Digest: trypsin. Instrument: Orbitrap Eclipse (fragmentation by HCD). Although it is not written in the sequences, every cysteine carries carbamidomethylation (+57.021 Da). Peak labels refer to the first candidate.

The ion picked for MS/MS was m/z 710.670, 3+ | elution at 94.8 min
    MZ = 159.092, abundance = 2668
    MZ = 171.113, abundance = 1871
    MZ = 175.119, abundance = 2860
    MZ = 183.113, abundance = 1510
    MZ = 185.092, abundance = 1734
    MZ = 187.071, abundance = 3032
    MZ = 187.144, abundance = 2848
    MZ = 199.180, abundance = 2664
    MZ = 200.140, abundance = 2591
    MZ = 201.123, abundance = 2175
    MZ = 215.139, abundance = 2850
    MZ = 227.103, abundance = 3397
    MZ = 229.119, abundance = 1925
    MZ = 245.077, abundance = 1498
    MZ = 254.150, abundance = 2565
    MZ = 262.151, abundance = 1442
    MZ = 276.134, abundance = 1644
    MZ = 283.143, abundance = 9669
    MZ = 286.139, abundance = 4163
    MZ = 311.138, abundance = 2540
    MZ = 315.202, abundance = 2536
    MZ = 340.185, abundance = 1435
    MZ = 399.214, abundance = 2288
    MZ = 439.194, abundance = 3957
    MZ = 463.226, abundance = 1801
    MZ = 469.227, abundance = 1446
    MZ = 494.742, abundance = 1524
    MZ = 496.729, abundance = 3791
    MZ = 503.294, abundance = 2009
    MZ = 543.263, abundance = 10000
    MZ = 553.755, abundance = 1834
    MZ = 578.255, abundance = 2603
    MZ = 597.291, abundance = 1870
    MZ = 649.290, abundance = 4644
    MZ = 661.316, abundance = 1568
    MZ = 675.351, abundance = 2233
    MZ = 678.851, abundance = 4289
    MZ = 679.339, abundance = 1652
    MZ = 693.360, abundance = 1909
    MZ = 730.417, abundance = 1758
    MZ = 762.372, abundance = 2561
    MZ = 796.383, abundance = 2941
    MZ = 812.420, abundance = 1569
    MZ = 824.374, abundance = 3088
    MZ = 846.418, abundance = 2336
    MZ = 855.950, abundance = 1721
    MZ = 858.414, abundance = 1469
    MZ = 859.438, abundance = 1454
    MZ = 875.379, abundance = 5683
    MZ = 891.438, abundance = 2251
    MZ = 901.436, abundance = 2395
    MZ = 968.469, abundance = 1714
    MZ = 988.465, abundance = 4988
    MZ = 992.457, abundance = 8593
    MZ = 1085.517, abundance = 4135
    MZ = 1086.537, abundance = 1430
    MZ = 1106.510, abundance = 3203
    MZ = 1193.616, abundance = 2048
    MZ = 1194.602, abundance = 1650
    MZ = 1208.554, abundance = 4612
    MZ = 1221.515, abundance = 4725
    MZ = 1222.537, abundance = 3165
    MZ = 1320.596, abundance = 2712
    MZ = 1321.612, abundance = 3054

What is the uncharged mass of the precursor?
By the relation M = (m/z − 1.00728) × 3, M is 2128.988 Da.

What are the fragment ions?
175.119  y1 +R
262.151  y2 +S
463.226  y4 +NS
578.255  y5 +D
649.290  y6 +A
762.372  y7 +L
988.465  y9 +PE
494.742  y9 2+
1085.517  y10 +P
543.263  y10 2+
171.113  b2 +GI
340.185  IPE internal
469.227  PELE internal
597.291  PELEQ internal

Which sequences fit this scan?
GIPELEQYDPPELADNSSR
Posterior probability: 99%

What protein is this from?
N-terminal kinase-like protein (Scyl1, G3IGT2), residues 177 to 195.